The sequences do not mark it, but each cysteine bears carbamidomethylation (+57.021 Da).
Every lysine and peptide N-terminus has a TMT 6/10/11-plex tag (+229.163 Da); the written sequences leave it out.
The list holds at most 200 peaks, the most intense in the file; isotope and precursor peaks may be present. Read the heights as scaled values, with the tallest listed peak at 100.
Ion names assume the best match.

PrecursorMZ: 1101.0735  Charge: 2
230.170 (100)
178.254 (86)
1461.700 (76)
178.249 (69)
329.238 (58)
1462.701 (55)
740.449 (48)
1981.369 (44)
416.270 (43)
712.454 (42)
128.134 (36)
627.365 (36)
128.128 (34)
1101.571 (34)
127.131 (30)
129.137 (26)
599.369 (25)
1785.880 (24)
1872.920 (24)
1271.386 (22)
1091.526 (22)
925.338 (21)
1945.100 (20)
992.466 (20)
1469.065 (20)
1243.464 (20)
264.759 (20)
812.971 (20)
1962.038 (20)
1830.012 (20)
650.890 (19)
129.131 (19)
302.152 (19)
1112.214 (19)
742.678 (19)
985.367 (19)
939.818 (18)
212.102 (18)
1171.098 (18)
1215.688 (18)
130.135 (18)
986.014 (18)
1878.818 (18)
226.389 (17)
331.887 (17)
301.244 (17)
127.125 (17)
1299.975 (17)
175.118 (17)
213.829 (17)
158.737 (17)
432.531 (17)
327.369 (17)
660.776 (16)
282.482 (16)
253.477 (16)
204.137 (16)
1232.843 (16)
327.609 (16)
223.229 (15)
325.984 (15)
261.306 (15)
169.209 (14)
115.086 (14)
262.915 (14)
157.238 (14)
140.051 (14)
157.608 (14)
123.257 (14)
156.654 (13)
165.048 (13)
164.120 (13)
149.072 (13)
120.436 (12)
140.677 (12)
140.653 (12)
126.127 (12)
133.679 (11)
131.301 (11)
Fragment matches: y(1) (175.118), y(9) (992.466), y(10) (1091.526), y(13) (1461.700), y(16) (1785.880), y(17) (1872.920), b(1) (329.238), b(2) (416.270), b(4) (627.365), b(5) (740.449), a(1) (301.244), a(4) (599.369), a(5) (712.454), internal-AMV (302.152), intact tag (230.170), tag reporter (126.127), tag reporter (127.125), tag reporter (127.131), tag reporter (128.128), tag reporter (128.134), tag reporter (129.131), tag reporter (129.137), tag reporter (130.135), y(13) isotope (1462.701)
Putative IDs:
1) VSPNLPCIVQEGAMVMAR: 90%
PTMs: only the fixed ones | Elemental formula: C91[13C]4H162N25[15N]O27S3 | Theoretical neutral mass: 2200.1369 Da | Precursor mass error: -2.0 ppm | Backbone bonds with an ion: 7 of 17 | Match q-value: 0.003 | Protein match: Pyrroline-5-carboxylate reductase 3 (PYCR3, Q58D08) | Residues: 125-142 | Organism: Bos taurus | Order not fixed by the main ion series: P3-N4, P6-I8, Q10-A17

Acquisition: Organisms in this study: Homo sapiens and Bos taurus. Sample conditions: material: eye lens; extract: tryptic peptides, high-pH reversed-phase fraction; fraction: 4. For digestion, trypsin was used. Tandem mass spectra were obtained on Orbitrap Fusion Lumos by means of HCD fragmentation.